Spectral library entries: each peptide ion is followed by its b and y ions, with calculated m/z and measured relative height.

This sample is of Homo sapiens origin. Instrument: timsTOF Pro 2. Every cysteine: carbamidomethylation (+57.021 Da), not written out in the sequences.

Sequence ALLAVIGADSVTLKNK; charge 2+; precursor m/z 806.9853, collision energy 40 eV
298.213 43 b3
369.250 98 b4
389.251 100 y3
468.318 79 b5
502.335 38 y4
581.402 38 b6
603.382 66 y5
638.424 90 b7
702.451 91 y6
709.461 73 b8
789.483 71 y7
824.488 54 b9
904.510 40 y8
911.520 29 b10
975.547 45 y9
1010.588 39 b11
1032.568 72 y10
1145.652 50 y11
1244.721 40 y12
1315.758 67 y13

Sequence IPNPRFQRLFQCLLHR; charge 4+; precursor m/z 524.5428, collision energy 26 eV
312.178 100 y2
425.262 93 y3
538.346 78 y4
698.377 73 y5
826.435 83 y6

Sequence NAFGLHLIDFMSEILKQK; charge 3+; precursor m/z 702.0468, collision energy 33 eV
333.156 75 b3
390.177 52 b4
403.266 58 y3
423.258 79 y7++
488.778 46 y8++
491.261 36 b9++
503.261 22 b5
516.350 52 y4
562.313 80 y9++
619.826 93 y10++
629.434 30 y5
630.316 73 b11++
640.320 32 b6
676.368 57 y11++
732.910 68 y12++
758.477 100 y6
801.440 85 y13++
845.509 57 y7
857.982 84 y14++
866.488 33 b8
886.492 66 y15++
960.027 49 y16++
976.550 28 y8
979.514 62 b17++
981.515 26 b9
1123.618 56 y9
1128.584 39 b10
1238.645 17 y10
1259.624 34 b11
1346.656 40 b12
1351.729 48 y11
1475.699 31 b13

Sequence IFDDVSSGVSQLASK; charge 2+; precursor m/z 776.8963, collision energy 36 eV
234.145 34 y2
261.160 73 b2
305.182 25 y3
376.187 38 b3
418.266 19 y4
491.214 26 b4
546.325 33 y5
590.282 34 b5
633.357 58 y6
677.314 18 b6
732.425 35 y7
764.346 23 b7
789.446 27 y8
821.368 30 b8
876.479 75 y9
920.436 42 b9
963.511 100 y10
1062.579 52 y11
1135.527 18 b11
1177.606 39 y12
1248.611 8 b12
1292.633 23 y13
1319.648 16 b13
1439.701 14 y14